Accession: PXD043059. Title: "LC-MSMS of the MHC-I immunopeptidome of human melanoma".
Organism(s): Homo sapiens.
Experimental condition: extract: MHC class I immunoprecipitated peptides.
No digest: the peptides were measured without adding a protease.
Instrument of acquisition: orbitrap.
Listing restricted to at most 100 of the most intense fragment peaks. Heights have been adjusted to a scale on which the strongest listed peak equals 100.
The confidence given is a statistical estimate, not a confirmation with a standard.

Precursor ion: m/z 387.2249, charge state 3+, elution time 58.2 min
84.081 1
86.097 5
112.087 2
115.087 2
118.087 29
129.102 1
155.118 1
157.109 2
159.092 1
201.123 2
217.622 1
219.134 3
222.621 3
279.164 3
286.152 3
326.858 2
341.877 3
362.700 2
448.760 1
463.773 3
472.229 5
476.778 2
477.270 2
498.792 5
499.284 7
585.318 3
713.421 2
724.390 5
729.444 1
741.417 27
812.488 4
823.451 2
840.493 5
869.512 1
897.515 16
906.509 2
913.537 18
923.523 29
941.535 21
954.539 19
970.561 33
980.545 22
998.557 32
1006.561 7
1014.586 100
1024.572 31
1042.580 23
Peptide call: REWLRVTTV
Estimated confidence: 99%
Modified residues: none
Chemical formula: C52H86N16O14
Calculated mass: 1158.6509 Da
Precursor error: +1.7 ppm
Cleavages seen: 7 of 8
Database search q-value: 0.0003
Labelled peaks:
L/I immonium: 86.10
R-NH3 immonium: 112.09
y1: 118.09
W immonium: 159.09
y2-H2O: 201.12
y2: 219.13
b2: 286.15
b5-NH3²⁺: 362.70
b3: 472.23
b4: 585.32
a5: 713.42
b5-NH3: 724.39
b5: 741.42
a6: 812.49
b6-NH3: 823.45
b6: 840.49
a7: 913.54
b7-H2O: 923.52
b7: 941.54
a8: 1014.59
b8-H2O: 1024.57
b8: 1042.58